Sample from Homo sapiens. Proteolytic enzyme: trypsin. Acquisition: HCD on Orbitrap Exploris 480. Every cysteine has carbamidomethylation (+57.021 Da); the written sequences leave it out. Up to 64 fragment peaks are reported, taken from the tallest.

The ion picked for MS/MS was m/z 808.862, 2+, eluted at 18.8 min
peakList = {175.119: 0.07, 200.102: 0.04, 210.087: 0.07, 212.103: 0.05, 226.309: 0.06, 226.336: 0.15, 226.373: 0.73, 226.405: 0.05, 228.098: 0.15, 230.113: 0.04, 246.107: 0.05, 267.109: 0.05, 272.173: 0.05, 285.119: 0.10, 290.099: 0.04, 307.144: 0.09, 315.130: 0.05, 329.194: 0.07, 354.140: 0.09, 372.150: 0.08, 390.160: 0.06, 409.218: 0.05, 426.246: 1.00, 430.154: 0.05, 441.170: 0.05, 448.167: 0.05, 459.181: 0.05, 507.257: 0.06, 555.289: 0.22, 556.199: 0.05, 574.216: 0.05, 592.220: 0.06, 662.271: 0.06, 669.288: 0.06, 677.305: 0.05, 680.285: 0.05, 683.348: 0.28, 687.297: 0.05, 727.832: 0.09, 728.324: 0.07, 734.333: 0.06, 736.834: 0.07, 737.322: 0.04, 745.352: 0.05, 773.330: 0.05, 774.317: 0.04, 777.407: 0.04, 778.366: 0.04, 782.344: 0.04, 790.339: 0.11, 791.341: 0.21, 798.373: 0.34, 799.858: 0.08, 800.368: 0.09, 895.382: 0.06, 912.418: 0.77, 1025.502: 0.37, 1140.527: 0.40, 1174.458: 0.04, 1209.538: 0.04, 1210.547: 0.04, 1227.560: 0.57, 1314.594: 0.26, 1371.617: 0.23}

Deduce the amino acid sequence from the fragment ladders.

The precursor, m/z 808.862 with charge state 2+, has neutral mass 1615.709 Da.

In the y series, reading runs from the C-terminus and begins at water plus a proton (19.018):
y1 175.119: +156.101 = R
y2 272.173: +97.054 = P
y3 329.194: +57.021 = G
y4 426.246: +97.052 = P
y5 555.289: +129.043 = E
y6 683.348: +128.059 = Q
y7 798.373: +115.025 = D
y8 912.418: +114.045 = N
y9 1025.502: +113.084 = L/I
y10 1140.527: +115.025 = D
y11 1227.560: +87.033 = S
y12 1314.594: +87.034 = S
y13 1371.617: +57.023 = G
From: last y ion; to: whole peptide (MH+); difference: 245.10 = a gap that fits M + N (order open)

For the b series, read from the N-terminus and start from a proton (1.007):
b(n) 246.107: +245.100 = a gap that fits M + N (order open)
b(n) 390.160: +144.053 = a gap that fits G + S (order open)
b(n) 592.220: +202.060 = a gap that fits A + M, or D + S (order open)

Together the steps give (245.100 Da)GSSDLNDQEPGPR, with each open stretch written as its mass. L = Leu or Ile.

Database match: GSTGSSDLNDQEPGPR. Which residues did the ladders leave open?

Gap 245.100 -> GST (245.101)
Whole peptide: calculated 1615.707 Da, measured 1615.709.

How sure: 99%
Ions assigned: 175.119 -> y(1); 228.098 -> b(3)-H2O; 246.107 -> b(3); 272.173 -> y(2); 285.119 -> b(4)-H2O; 290.099 -> int(SSD); 329.194 -> y(3); 372.150 -> b(5)-H2O; 390.160 -> b(5); 409.218 -> y(4)-NH3; 426.246 -> y(4); 459.181 -> b(6)-H2O; 555.289 -> y(5); 574.216 -> b(7)-H2O; 592.220 -> b(7); 677.305 -> y(13)-H2O++; 683.348 -> y(6); 687.297 -> b(8)-H2O; 727.832 -> y(14)-H2O++; 728.324 -> y(14)-NH3++; 736.834 -> y(14)++; 798.373 -> y(7); 799.858 -> precursor-H2O++; 912.418 -> y(8); 1025.502 -> y(9); 1140.527 -> y(10); 1174.458 -> b(12)-NH3; 1227.560 -> y(11); 1314.594 -> y(12); 1371.617 -> y(13)